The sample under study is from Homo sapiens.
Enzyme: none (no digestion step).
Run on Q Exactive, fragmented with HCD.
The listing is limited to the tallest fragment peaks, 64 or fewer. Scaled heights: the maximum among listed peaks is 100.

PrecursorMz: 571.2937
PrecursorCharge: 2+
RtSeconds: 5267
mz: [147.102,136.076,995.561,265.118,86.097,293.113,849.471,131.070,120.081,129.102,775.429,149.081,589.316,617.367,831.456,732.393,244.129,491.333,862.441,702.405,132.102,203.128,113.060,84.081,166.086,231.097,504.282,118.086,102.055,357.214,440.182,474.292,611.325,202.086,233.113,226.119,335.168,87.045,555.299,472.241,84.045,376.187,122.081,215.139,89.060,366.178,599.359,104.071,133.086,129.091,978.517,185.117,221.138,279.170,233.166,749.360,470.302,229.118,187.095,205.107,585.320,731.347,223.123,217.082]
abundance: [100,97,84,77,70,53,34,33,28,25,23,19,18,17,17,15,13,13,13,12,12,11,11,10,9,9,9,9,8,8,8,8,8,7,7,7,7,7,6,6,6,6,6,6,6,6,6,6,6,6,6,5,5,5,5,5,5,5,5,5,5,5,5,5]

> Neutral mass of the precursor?
It is 1140.573 Da, since (m/z − 1.00728) × 2 gives that value.

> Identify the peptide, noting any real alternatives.
- YEFLDKLDV: very high

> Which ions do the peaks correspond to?
118.086,y1
233.113,y2
474.292,y4
589.316,y5
702.405,y6
849.471,y7
978.517,y8
293.113,b2
440.182,b3
831.456,y7-18
265.118,a2
229.118,int(LD)
244.129,int(DK)
357.214,int(LDK)
376.187,int(FLD)
472.241,int(DKLD)
504.282,int(FLDK)
84.045,immonium E-18
84.081,immonium K-17
86.097,immonium L/I
102.055,immonium E
120.081,immonium F
136.076,immonium Y